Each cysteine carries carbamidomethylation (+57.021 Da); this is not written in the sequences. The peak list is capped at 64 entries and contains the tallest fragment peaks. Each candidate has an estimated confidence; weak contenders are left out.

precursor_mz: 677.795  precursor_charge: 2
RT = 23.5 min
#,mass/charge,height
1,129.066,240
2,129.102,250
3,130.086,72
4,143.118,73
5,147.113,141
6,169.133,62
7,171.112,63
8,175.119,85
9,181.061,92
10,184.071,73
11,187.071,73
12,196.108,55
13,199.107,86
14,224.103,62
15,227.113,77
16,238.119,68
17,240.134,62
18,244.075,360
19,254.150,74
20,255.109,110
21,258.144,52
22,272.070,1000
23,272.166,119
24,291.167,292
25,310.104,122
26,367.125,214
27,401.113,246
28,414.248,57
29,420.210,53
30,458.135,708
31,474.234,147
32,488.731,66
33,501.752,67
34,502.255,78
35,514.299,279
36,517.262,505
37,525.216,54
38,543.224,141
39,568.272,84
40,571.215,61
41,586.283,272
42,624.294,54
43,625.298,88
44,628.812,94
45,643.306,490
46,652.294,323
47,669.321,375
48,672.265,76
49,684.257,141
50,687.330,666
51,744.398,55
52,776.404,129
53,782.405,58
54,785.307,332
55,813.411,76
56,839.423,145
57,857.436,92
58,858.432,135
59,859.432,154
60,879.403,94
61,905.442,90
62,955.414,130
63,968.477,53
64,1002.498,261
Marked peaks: y1 +R 175.119 | y4 +AAP 414.248 | y8 776.404 | y9 +E 905.442 | y10 +P 1002.498 | y10(2+) 501.752 | b3-H3PO4 184.071 | b4-H3PO4 255.109 | y10(2+) M+1 502.255
Hits:
- GGS[Phospho]APEGAAYAAPR | fairly confident, 90%
Modifications: phosphorylation on S3; Formula: C54H84N17O22P; Share of listed intensity explained: 9%; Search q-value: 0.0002; Protein match: Catenin delta-2 (Ctnnd2, O35927); Organism: Mus musculus; Neutral mass: 1353.575 Da

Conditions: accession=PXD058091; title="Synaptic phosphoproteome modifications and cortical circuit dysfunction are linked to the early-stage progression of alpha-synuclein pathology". Sample origin: Mus musculus. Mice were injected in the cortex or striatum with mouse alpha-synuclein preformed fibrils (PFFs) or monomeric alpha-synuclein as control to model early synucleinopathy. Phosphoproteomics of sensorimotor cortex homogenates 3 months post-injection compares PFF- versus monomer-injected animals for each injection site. The sample was digested using trypsin. Which instrument and fragmentation? Orbitrap Fusion Lumos and HCD.